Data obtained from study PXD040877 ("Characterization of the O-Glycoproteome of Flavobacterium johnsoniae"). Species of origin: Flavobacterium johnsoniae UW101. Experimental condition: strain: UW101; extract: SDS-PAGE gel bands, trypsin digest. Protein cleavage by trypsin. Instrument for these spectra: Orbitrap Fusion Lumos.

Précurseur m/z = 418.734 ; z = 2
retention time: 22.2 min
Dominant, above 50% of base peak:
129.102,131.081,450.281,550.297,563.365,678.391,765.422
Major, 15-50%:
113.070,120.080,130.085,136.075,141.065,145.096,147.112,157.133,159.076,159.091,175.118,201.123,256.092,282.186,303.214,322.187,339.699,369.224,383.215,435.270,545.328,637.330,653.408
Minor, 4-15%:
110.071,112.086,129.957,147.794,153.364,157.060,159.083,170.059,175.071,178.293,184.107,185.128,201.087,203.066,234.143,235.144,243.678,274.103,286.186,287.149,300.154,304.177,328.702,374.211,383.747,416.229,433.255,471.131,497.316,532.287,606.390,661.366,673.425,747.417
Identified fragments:
  147.112 y1 +K
  303.214 y2 +R
  450.281 y3 +F
  563.365 y4 +L
  282.186 y4^2
  678.391 y5 +D
  339.699 y5^2
  765.422 y6 +S
  383.215 y6^2
  159.076 b2 +AS
  274.103 b3 +D
  129.102 y1-H2O
  130.085 y1-NH3
  286.186 y2-NH3
  433.255 y3-NH3
  661.366 y5-NH3
  747.417 y6-H2O
  374.211 y6-H2O^2
  141.065 b2-H2O
  256.092 b3-H2O
  131.081 a2
  175.071 internal SD-CO
  203.066 internal SD
  304.177 internal FR
  532.287 internal DLFR
  112.086 Imm-R-NH3
  120.080 Imm-F
Ranking: {"ASDLFRK": "99%"}
Monoisotopic mass: 835.4552 Da | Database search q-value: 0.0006 | Source protein: 3-hydroxyacyl-CoA dehydrogenase, NAD-binding (Fjoh_4753, A5FAL7) | Protein positions: 630-636 | Neutral mass: 835.453 Da | Order not fixed by the main ion series: none